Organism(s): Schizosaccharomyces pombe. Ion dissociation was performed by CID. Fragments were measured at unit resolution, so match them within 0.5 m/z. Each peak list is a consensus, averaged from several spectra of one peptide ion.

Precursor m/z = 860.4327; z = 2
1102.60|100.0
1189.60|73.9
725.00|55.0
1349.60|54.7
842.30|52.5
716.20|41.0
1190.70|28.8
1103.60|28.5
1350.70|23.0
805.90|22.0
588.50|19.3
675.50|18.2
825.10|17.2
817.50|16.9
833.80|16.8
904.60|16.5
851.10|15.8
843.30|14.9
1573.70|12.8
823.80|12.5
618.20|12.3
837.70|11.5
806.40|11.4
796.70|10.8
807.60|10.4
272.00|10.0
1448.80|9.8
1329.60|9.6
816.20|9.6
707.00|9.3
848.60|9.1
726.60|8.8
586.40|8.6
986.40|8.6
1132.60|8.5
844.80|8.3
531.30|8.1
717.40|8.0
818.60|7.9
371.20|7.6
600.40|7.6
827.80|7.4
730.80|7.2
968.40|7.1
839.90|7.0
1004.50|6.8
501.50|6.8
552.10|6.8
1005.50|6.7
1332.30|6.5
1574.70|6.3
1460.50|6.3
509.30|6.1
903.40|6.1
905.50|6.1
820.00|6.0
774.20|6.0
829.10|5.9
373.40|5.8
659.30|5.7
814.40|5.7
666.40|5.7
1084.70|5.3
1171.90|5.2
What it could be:
1) DGVVC[Carbamidomethyl]SPTSTGASQLLK [secure]
Molecular formula: C71H122N20O27S
Explained intensity: 66%
Backbone bonds with an ion: 13 of 16
Protein: Pumilio domain-containing protein C56F2.08c (SPBC56F2.08c, O60059)
Residues: 97-113
Ion assignments:
1102.60|100.0 y11
1189.60|73.9 y12
725.00|55.0 y14^2
1349.60|54.7 y13
842.30|52.5 none
716.20|41.0 y7
1190.70|28.8 y12 M+1
1103.60|28.5 y11 M+1
1350.70|23.0 y13 M+1
805.90|22.0 none
588.50|19.3 y5
675.50|18.2 y13^2
825.10|17.2 none
817.50|16.9 y8
833.80|16.8 none
904.60|16.5 y9
851.10|15.8 none
843.30|14.9 none
1573.70|12.8 b16
823.80|12.5 none
618.20|12.3 b6
837.70|11.5 none
806.40|11.4 none
796.70|10.8 none
807.60|10.4 none
272.00|10.0 b3
1448.80|9.8 y14
1329.60|9.6 b14-H2O
816.20|9.6 b8
707.00|9.3 none
848.60|9.1 none
726.60|8.8 none
586.40|8.6 y12-H2O^2
986.40|8.6 b10-H2O
1132.60|8.5 b12
844.80|8.3 none
531.30|8.1 b5
717.40|8.0 none
818.60|7.9 y8 M+1
371.20|7.6 b4
600.40|7.6 none
827.80|7.4 none
730.80|7.2 none
968.40|7.1 none
839.90|7.0 none
1004.50|6.8 b10
501.50|6.8 y4
552.10|6.8 none
1005.50|6.7 none
1332.30|6.5 none
1574.70|6.3 b16 M+1
1460.50|6.3 b15
509.30|6.1 none
903.40|6.1 b9
905.50|6.1 y9 M+1
820.00|6.0 none
774.20|6.0 none
829.10|5.9 none
373.40|5.8 y3
659.30|5.7 y6
814.40|5.7 none
666.40|5.7 y13-H2O^2
1084.70|5.3 y11-H2O
1171.90|5.2 none